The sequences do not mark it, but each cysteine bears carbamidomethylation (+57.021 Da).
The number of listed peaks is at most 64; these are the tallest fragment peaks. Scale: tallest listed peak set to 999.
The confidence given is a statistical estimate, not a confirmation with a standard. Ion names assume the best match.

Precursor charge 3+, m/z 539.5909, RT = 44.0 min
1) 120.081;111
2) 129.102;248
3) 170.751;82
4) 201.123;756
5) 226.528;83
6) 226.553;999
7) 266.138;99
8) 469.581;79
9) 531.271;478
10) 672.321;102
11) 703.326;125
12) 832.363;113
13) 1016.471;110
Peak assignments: y4 = 531.271; y4^2 = 266.138; y6 +GD = 703.326; y7 +E = 832.363; y9 +AL = 1016.471; b6 = 672.321; a2 = 201.123
Sequence: DIEDKALEGDPVCR (0.90)
Modified residues: only the fixed ones
Molecular formula: C66H109N19O26S
Monoisotopic mass: 1615.7512 Da
Precursor mass error: -0.2 ppm
Matched intensity: 53%
Bond coverage: 5 of 13
Species: Fervidobacterium gondwanense
Observed mass: 1615.751 Da

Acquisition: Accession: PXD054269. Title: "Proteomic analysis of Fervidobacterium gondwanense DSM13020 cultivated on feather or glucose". The sample comes from Fervidobacterium gondwanense DSM 13020. Sample details: strain: DSM 13020; genome: CP126501. Digestion was done with trypsin. The instrument was Orbitrap Exploris 480.